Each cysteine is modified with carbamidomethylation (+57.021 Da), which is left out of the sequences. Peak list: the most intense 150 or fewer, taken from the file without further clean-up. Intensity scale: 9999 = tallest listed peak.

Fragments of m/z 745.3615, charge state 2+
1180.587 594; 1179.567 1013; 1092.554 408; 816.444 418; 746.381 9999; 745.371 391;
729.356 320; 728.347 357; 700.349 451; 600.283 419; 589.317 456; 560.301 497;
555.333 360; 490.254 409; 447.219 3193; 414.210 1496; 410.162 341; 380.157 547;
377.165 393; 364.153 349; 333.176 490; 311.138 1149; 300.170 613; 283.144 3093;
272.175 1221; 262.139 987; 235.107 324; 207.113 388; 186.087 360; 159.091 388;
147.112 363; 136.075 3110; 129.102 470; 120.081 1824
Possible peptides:
1. YFSFEVQVLDDK - 99%
Modifications: none
Elemental formula: C70H100N14O22
Precursor mass error: -3.5 ppm
Matched intensity: 40%
Cleavages seen: 8 of 11
Annotation:
* 147.11 = y1
* 262.14 = y2
* 377.17 = y3
* 490.25 = y4
* 589.32 = y5
* 816.44 = y7
* 1092.55 = y9
* 311.14 = b2
* 129.10 = y1-H2O
* 700.35 = y6-NH3
* 380.16 = b3-H2O
* 283.14 = a2
* 207.11 = internal FS-CO
* 235.11 = internal FS
* 120.08 = imm F
* 136.08 = imm Y

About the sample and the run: The material is from Chlamydomonas reinhardtii. Sample details: material: soluble secretome of mating gametes; extract: SDS-PAGE gel slice, tryptic digest. For digestion, trypsin was used. Recorded on Orbitrap Fusion.